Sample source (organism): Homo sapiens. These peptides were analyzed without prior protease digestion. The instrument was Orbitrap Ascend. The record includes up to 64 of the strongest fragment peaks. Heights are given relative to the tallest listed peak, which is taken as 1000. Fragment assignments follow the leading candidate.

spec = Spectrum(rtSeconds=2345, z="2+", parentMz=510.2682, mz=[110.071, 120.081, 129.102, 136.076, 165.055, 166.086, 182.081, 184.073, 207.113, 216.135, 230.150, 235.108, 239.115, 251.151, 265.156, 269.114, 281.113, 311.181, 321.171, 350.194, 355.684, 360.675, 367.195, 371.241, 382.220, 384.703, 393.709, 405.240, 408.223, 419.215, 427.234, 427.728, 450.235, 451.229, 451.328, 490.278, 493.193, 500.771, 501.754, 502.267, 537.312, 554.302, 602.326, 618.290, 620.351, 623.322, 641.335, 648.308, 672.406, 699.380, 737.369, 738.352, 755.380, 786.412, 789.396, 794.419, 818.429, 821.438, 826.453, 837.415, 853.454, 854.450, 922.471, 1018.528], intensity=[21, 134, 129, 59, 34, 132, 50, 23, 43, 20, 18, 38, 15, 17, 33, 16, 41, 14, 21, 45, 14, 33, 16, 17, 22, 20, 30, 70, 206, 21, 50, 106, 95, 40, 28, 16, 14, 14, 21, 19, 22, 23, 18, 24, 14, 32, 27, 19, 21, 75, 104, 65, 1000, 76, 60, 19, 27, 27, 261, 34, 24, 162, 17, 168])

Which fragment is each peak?
y1 +F 166.086 | y2 +V 265.156 | y7 794.419 | y8 +Q 922.471 | b3 +PQR 382.220 | b5 +AT 554.302 | b6 +S 641.335 | b6++ 321.171 | b7 +N 755.380 | b8 +V 854.450 | b8++ 427.728 | b6-H2O 623.322 | b7-H2O 737.369 | b7-NH3 738.352 | b8-NH3 837.415 | b8-NH3++ 419.215 | a8 826.453 | p-NH3++ 501.754 | imm(F) 120.081

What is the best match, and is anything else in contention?
PQRATSNVF
Confidence in the match: 0.99